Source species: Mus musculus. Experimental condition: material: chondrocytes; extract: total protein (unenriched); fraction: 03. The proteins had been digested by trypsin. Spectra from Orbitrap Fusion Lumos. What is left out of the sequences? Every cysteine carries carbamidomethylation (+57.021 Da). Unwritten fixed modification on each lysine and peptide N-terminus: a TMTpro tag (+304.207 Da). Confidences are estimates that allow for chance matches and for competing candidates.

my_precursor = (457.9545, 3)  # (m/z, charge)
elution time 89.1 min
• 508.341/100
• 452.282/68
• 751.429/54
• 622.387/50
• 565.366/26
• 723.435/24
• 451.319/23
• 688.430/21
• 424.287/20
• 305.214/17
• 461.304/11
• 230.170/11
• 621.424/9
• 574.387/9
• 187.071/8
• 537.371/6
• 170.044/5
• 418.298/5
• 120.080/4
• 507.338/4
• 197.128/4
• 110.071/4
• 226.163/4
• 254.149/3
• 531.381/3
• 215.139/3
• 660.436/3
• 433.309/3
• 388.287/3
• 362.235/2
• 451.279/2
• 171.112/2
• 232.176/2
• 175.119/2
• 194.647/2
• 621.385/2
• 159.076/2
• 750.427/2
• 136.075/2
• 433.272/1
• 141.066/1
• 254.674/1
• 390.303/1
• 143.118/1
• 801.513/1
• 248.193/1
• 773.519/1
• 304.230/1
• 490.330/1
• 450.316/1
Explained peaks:
y1 +K: 451.32
y1(2+): 226.16
y2 +G: 508.34
y2(2+): 254.67
y3 +L: 621.42
b1 +F: 452.28
b2 +I: 565.37
b3 +G: 622.39
b4 +E: 751.43
y1-H2O: 433.31
y2-H2O: 490.33
a1: 424.29
a2: 537.37
a4: 723.44
internal IG-CO: 143.12
internal GE-CO: 159.08
internal IG: 171.11
internal GE: 187.07
immonium F: 120.08
tag ion: 305.21
Best candidate: FIGELGK
Match probability: 99%
Other contenders: none found
Formula: C52[13C]14H108N10[15N]4O16 | Calculated mass: 1370.8419 Da | Precursor error: -0.2 ppm | Explained intensity: 79% | Backbone bonds with an ion: 6 of 6 | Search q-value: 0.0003 | Species: Mus musculus | Residues the ladder does not order: none